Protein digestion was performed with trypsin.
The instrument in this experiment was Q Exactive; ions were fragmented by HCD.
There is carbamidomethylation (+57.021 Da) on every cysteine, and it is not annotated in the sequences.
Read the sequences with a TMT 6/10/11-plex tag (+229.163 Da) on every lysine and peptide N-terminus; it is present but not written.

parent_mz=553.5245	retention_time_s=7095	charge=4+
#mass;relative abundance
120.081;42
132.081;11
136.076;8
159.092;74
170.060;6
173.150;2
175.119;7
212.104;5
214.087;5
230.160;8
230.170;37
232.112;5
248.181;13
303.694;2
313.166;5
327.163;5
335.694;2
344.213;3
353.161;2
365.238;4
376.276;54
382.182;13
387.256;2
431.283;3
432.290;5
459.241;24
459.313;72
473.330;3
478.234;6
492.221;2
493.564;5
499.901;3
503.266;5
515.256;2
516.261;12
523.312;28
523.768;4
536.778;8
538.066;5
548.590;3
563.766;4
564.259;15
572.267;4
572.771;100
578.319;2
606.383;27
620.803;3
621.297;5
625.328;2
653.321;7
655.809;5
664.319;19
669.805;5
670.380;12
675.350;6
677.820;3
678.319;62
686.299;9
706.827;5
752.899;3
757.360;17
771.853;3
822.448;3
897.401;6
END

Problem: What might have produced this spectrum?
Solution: NDGHYRGDPNWFM[Oxidation]K (99%)

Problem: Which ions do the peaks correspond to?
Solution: 376.276 = y1; 523.312 = y2; 670.380 = y3; 335.694 = y3^2; 344.213 = b1; 459.241 = b2; 516.261 = b3; 653.321 = b4; 327.163 = b4^2; 515.256 = b7^2; 572.771 = b8^2; 382.182 = b8^3; 621.297 = b9^2; 678.319 = b10^2; 459.313 = y2-CH4SO; 606.383 = y3-CH4SO; 303.694 = y3-CH4SO^2; 478.234 = b6-NH3^2; 563.766 = b8-H2O^2; 564.259 = b8-NH3^2; 669.805 = b10-NH3^2; 625.328 = a4; 212.104 = int. PN; 492.221 = int. YRGD; 120.081 = F immonium; 136.076 = Y immonium; 159.092 = W immonium; 230.170 = whole tag